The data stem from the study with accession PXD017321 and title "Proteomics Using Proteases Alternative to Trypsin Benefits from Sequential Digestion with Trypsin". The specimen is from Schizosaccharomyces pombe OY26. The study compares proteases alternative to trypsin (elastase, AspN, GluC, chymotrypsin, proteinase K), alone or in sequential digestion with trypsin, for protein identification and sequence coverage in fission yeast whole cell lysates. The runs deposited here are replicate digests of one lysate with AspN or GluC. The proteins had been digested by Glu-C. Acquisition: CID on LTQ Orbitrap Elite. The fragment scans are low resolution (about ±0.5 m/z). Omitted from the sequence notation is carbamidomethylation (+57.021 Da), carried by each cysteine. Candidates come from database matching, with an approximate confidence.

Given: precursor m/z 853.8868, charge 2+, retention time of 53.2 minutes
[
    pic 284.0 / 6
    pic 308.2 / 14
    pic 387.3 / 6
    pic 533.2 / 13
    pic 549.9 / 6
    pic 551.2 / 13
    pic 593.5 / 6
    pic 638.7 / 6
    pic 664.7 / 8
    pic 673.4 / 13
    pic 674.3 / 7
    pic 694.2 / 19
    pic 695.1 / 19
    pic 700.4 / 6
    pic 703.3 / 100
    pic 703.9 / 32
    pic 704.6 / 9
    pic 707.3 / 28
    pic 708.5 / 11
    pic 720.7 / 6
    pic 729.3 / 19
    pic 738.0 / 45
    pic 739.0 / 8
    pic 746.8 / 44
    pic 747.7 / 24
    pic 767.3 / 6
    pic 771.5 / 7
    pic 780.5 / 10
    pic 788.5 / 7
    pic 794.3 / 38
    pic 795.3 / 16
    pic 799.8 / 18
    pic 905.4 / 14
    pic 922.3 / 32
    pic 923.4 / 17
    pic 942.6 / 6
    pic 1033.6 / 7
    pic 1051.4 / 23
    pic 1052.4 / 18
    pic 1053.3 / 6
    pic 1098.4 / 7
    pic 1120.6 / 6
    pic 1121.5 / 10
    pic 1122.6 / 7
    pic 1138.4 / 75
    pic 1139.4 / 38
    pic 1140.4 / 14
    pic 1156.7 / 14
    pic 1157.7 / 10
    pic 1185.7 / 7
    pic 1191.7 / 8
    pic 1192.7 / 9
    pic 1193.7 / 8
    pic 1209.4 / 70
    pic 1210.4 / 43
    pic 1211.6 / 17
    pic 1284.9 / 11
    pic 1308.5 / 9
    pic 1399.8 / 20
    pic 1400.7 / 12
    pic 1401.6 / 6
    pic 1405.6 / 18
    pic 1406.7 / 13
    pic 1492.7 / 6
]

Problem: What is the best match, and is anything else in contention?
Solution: LTSPVASEQSRQDCE
ID confidence: 0.99
Alternative assignments: none found

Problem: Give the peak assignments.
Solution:
308.2 → y2+
551.2 → y4+
707.3 → y5+
794.3 → y6+
922.3 → y7+
1051.4 → y8+
1138.4 → y9+
1209.4 → y10+
1308.5 → y11+
1405.6 → y12+
703.3 → y12++
1492.7 → y13+
746.8 → y13++
1156.7 → b11+
1399.8 → b13+
700.4 → b13++
780.5 → b14++
533.2 → y4-H2O+
905.4 → y7-NH3+
1120.6 → y9-H2O+
1121.5 → y9-NH3+
694.2 → y12-H2O++
738.0 → y13-H2O++
788.5 → y14-H2O++
284.0 → b3-H2O+
767.3 → b8-H2O+
795.3 → y6+ 13C
923.4 → y7+ 13C
1052.4 → y8+ 13C
1122.6 → y9-NH3+ 13C
1139.4 → y9+ 13C
1157.7 → b11+ 13C
1210.4 → y10+ 13C
1400.7 → b13+ 13C
1406.7 → y12+ 13C

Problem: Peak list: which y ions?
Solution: y2, y4, y5, y6, y7, y8, y9, y10, y11, y12 and y13.

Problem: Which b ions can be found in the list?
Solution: b11, b13 and b14.